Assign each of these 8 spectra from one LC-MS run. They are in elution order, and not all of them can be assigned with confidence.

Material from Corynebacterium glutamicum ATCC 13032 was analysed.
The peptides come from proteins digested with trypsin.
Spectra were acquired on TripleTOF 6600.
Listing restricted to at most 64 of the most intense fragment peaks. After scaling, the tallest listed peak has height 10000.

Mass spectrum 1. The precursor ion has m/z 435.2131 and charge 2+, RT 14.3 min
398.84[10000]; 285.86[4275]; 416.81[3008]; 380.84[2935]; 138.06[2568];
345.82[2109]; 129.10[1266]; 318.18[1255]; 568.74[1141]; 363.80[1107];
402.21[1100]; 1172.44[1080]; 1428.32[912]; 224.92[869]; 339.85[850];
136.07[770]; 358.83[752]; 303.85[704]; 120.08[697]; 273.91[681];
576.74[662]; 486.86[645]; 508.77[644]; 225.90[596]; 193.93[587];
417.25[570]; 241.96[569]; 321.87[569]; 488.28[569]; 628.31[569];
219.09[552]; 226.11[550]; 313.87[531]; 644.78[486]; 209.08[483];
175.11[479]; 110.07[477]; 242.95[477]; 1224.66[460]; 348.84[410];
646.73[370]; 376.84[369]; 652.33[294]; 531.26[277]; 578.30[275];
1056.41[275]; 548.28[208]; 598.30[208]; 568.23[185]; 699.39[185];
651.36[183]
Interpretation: AM(+15.99)YAVGGGK (confidence 0.90)
Monoisotopic mass: 868.4113 Da
Observed mass: 868.412 Da
What each peak is: y1-H2O 129.10, y4 318.18, y5 417.25, y6 488.28, y7 651.36

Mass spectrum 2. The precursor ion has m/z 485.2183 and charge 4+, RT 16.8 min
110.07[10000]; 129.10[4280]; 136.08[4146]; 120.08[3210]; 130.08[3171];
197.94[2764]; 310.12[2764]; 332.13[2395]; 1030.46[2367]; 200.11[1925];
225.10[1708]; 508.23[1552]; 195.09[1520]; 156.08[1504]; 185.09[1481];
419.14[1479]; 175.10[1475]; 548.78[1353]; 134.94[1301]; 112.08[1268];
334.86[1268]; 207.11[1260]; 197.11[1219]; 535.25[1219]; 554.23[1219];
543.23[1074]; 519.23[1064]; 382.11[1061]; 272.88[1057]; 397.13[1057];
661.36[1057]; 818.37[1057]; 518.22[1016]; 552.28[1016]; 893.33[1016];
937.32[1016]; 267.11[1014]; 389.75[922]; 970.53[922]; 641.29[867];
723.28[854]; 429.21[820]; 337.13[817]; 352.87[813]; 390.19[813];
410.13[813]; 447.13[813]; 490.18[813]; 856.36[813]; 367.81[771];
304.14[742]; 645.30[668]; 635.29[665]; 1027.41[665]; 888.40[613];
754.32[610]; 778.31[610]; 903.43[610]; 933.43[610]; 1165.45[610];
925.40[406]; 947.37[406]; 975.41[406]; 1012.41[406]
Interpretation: LNFSHGDHPDHEQNYK (confidence 0.60)
Observed mass: 1936.844 Da
What each peak is: H immonium 110.07, F immonium 120.08, Y immonium 136.08, y4-NH3 535.25, y4 552.28, b7-NH3 754.32, y6 818.37, y8 1030.46

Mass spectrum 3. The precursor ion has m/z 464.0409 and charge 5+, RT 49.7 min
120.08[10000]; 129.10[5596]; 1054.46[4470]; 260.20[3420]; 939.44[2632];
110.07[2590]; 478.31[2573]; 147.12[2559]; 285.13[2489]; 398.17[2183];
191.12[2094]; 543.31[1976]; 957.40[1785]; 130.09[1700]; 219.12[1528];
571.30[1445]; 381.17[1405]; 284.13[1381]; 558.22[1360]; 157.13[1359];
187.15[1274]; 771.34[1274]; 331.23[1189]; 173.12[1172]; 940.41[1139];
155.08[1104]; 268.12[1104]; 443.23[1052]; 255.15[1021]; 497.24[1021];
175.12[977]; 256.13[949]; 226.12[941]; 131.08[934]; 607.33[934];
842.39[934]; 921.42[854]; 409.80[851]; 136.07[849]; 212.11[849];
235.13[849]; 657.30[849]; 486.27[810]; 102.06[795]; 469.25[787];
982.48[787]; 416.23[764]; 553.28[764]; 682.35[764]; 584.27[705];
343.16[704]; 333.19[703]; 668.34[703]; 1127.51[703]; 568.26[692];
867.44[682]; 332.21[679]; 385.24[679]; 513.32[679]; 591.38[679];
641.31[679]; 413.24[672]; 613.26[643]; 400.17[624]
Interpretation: GTKFHPGENVGRGGDDTLFALK (confidence 0.90)
Monoisotopic mass: 2315.1658 Da
Observed mass: 2315.168 Da
What each peak is: E immonium 102.06, H immonium 110.07, F immonium 120.08, y1-NH3 130.09, a2 131.08, y1 147.12, y2 260.20, y3 331.23, b4-H2O 416.23, y4 478.31, b5-H2O 553.28, b5 571.30, y5 591.38, b6 668.34

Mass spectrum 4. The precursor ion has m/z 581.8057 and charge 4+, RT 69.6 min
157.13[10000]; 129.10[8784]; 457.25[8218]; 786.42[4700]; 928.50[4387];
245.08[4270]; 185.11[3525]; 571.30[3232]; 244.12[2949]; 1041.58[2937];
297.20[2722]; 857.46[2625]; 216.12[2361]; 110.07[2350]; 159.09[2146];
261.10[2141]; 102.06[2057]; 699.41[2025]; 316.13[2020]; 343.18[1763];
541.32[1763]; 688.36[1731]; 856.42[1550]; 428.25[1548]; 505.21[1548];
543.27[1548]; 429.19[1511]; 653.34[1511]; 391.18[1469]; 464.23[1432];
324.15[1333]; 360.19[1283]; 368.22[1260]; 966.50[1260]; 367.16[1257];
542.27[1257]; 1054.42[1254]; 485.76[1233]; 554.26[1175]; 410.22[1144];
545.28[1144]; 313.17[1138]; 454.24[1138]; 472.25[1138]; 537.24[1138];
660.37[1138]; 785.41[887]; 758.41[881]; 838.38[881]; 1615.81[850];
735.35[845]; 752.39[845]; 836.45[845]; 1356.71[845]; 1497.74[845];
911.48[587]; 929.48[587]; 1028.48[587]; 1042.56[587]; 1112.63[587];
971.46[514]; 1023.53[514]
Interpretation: AINEPAKMIDEAIAASKNPNAR (confidence 0.90)
Monoisotopic mass: 2323.1954 Da
Observed mass: 2323.194 Da
What each peak is: E immonium 102.06, a2 157.13, y3-NH3 343.18, y4 457.25, internal-PAKMI 541.32, y5 571.30, y7 786.42, y8 857.46, y9-NH3 911.48, y9 928.50, y10 1041.58, y11 1112.63, y13 1356.71

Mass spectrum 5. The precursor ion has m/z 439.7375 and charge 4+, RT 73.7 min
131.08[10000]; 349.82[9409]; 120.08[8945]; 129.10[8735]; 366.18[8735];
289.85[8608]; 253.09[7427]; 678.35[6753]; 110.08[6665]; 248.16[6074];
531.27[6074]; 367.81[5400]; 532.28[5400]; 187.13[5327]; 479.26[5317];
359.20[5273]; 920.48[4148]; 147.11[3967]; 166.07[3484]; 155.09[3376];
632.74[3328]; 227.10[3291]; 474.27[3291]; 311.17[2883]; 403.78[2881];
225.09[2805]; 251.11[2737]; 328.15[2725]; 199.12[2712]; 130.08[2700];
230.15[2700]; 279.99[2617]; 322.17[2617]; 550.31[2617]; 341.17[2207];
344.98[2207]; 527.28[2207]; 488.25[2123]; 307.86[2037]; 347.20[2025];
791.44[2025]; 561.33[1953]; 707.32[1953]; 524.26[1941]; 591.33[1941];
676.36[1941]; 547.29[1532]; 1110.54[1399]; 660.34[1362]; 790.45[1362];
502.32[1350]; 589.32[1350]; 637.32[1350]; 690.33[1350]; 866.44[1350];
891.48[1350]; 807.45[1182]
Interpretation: GTLDHLAKELFGPETK (confidence 0.90)
Monoisotopic mass: 1754.9203 Da
Observed mass: 1754.921 Da
What each peak is: F immonium 120.08, y1-H2O 129.10, a2 131.08, y1 147.11, y2-H2O 230.15, y2 248.16, internal-PET 328.15, y3-H2O 359.20, internal-LDH 366.18, internal-LDHL 479.26, y5 531.27, b6 637.32, y6-H2O 660.34, y6 678.35, y7 791.44, y8 920.48

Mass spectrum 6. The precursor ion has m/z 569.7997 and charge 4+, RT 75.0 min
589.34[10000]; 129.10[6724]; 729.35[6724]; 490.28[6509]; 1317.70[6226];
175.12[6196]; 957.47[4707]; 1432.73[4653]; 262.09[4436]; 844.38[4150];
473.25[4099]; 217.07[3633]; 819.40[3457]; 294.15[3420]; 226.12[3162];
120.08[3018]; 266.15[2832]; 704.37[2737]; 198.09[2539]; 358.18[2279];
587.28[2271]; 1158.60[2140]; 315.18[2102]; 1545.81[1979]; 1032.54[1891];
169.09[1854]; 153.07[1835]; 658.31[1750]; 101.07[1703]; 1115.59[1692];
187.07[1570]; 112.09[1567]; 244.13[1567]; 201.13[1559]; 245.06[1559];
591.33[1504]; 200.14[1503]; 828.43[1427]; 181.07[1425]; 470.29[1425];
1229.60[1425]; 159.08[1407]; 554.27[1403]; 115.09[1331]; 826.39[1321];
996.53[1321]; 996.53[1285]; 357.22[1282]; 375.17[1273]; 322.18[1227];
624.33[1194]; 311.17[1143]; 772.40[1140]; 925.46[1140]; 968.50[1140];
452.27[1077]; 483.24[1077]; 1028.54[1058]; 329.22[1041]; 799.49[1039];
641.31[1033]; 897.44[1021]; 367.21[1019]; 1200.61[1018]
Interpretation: M(+15.99)NILDKIDAASLRDDVPAFR (confidence 0.99)
Monoisotopic mass: 2275.1631 Da
Observed mass: 2275.170 Da
What each peak is: R-NH3 immonium 112.09, F immonium 120.08, y1 175.12, b2-CH4SO 198.09, b2-NH3 245.06, b2 262.09, internal-LDK 357.22, b3 375.17, y4-NH3 473.25, y4 490.28, y5 589.34, y6 704.37, y7 819.40, y10-NH3 1158.60, y12 1317.70, y13 1432.73, y14 1545.81

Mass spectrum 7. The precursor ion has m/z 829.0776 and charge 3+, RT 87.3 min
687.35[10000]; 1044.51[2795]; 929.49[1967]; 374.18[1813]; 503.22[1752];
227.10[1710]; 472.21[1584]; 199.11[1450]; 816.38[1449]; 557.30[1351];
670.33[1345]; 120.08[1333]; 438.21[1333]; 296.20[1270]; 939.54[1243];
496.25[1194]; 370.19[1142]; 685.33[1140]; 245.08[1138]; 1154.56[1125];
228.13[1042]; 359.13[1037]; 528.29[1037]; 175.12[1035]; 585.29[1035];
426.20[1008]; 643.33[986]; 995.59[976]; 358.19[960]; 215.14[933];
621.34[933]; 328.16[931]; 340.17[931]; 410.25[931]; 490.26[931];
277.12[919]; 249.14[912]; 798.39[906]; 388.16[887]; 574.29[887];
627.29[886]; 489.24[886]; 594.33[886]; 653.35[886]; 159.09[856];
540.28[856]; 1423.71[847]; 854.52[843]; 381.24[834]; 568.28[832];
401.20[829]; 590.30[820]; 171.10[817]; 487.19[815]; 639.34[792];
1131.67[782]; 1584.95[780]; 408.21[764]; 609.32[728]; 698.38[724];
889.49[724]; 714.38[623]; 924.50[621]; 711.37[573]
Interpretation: IGGIDELPEFELQDLEPTAGWR (confidence 0.90)
Monoisotopic mass: 2484.2173 Da
Observed mass: 2484.211 Da
What each peak is: F immonium 120.08, W immonium 159.09, y1 175.12, y3-NH3 401.20, internal-PEFE 503.22, a6 557.30, b6 585.29, y5 590.30, y11++ 643.33, y6-NH3 670.33, y6 687.35, b7 698.38, y7-H2O 798.39, y7 816.38, y8 929.49, y9 1044.51, y10-H2O 1154.56, b13-H2O 1423.71

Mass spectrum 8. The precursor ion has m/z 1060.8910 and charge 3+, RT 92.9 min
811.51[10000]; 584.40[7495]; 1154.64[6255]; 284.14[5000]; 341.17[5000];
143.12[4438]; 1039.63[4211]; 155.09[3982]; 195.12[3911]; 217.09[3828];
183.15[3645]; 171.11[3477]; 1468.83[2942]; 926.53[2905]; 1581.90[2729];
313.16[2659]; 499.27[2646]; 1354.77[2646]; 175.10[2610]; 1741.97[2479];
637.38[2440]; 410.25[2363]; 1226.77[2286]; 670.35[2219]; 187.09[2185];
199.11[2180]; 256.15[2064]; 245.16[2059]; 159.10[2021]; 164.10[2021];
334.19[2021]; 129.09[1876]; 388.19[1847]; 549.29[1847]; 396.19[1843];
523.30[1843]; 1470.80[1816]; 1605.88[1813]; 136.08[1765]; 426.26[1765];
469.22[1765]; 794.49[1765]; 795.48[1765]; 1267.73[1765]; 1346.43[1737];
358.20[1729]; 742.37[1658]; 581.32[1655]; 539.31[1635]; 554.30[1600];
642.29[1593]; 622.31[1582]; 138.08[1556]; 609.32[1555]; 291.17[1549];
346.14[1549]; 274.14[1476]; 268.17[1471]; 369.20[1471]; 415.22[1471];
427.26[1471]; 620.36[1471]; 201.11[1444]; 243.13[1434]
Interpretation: GIDTFGPIGPWIETDINSIDLDNLPIKAR (confidence 0.90)
Monoisotopic mass: 3179.6503 Da
Observed mass: 3179.651 Da
What each peak is: a2 143.12, b2 171.11, y5 584.40, y7-NH3 794.49, y7 811.51, y8 926.53, y9 1039.63, y10 1154.64, y11 1267.73, y12 1354.77, y13 1468.83, y14 1581.90